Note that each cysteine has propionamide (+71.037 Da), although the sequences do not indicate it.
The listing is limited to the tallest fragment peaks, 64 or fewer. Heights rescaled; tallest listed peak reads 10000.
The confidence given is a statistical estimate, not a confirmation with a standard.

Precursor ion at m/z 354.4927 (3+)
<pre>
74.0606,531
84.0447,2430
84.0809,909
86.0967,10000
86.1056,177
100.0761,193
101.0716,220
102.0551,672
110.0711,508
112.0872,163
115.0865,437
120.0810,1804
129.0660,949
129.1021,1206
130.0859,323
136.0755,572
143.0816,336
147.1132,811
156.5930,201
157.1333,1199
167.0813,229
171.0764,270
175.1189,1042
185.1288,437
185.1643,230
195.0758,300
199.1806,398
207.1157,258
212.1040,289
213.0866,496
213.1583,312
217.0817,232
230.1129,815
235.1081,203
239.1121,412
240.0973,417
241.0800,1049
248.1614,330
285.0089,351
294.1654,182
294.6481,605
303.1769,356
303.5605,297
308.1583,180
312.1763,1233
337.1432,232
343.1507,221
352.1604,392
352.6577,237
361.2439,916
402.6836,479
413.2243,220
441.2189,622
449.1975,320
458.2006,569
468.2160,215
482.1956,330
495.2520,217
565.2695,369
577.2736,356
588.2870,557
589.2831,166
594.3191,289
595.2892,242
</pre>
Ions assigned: 74.06 is Imm-T | 84.04 is Imm-E-H2O | 101.07 is Imm-Q | 102.06 is a1 | 110.07 is Imm-H | 112.09 is Imm-R-NH3 | 120.08 is Imm-F | 156.59 is y2^2+ | 175.12 is y1 | 230.11 is a2 | 235.11 is y5^3+ | 240.10 is b2-H2O | 241.08 is b2-NH3 | 294.17 is y2-H2O | 294.65 is y4^2+ | 312.18 is y2 | 343.15 is y5-H2O^2+ | 352.16 is y5^2+ | 402.68 is y6^2+ | 441.22 is y3 | 458.20 is y7-NH3^2+ | 588.29 is y4
Best candidate: EQTDFEHR
Reliability: 0.99
Monoisotopic mass: 1060.4574 Da
Protein match: ATP-dependent 6-phosphofructokinase, muscle type (PFKM, Q0IIG5)
Organism: Bos taurus
Residues the ladder does not order: E1-Q2

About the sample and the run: Material from Bos taurus was analysed. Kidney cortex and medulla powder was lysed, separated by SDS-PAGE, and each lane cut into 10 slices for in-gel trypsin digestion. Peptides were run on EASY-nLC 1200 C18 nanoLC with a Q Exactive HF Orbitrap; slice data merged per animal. Sample conditions: strain: German Holstein; material: kidney cortex and medulla; medium: total mixed ration, 15% crude protein. Digestion was done with trypsin. Which instrument? Q Exactive HF.